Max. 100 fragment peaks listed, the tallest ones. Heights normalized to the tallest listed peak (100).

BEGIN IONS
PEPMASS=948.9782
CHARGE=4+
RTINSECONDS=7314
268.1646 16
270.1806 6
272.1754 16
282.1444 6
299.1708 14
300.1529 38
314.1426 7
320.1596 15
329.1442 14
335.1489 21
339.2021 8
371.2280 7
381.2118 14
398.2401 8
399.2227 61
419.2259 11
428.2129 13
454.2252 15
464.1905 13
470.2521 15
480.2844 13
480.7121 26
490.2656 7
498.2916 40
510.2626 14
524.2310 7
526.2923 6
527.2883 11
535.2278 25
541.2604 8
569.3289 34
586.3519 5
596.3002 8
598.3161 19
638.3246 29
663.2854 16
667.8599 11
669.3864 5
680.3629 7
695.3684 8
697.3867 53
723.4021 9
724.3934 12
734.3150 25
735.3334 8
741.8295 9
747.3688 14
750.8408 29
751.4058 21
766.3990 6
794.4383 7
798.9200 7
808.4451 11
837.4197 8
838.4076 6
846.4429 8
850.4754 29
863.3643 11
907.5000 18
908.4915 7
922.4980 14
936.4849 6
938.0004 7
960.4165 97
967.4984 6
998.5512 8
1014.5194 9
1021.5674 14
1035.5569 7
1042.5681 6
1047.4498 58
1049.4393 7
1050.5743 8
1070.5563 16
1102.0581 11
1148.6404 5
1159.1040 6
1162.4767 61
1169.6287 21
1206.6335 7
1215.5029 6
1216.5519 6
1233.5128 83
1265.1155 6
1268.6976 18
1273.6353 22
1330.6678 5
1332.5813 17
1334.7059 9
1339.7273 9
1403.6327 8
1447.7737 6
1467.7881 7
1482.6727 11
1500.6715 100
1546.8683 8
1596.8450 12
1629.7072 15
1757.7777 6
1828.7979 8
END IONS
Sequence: EAVVVAQPGAVGQQLVGYVVAQEPAVADSPEAQAEC(cam)R (confidence 99%)
Precursor error: +1.3 ppm
Backbone bonds with an ion: 26 of 36
Source protein: PvdJ (pvdJ, Q9I181)
Location: 1963-1999
Organism: Pseudomonas aeruginosa
Neutral mass: 3791.884 Da
Ions assigned:
268.1646	PAV internal
270.1806	AVV internal
282.1444	b3-H2O
299.1708	VAQ internal
300.1529	b3
314.1426	GQQ internal
320.1596	VGY internal
329.1442	AQE internal
335.1489	y2
339.2021	PAVA internal
371.2280	a4
381.2118	b4-H2O
398.2401	VVAQ internal
399.2227	b4
419.2259	VGYV internal
428.2129	VAQE internal
454.2252	PAVAD internal
464.1905	y3
480.2844	b5-H2O
480.7121	y8++
498.2916	b5
510.2626	PGAVGQ internal
524.2310	y9++
535.2278	y4
541.2604	PAVADS internal
569.3289	b6
663.2854	y5
669.3864	a7
680.3629	b7-NH3
697.3867	b7
741.8295	y14-H2O++
750.8408	y14++
794.4383	b8
863.3643	y7
922.4980	b10
960.4165	y8
1021.5674	b11
1047.4498	y9
1162.4767	y10
1206.6335	b13
1215.5029	y11-H2O
1233.5128	y11
1332.5813	y12
1334.7059	b14
1447.7737	b15
1482.6727	y14-H2O
1500.6715	y14
1546.8683	b16
1629.7072	y15
1757.7777	y16
1828.7979	y17

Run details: Sample source (organism): Pseudomonas aeruginosa PAO1. Recorded for this sample: strain: PAO1; material: cell lysate; medium: iron-starvation medium. Digestion: trypsin. The instrument was Q Exactive.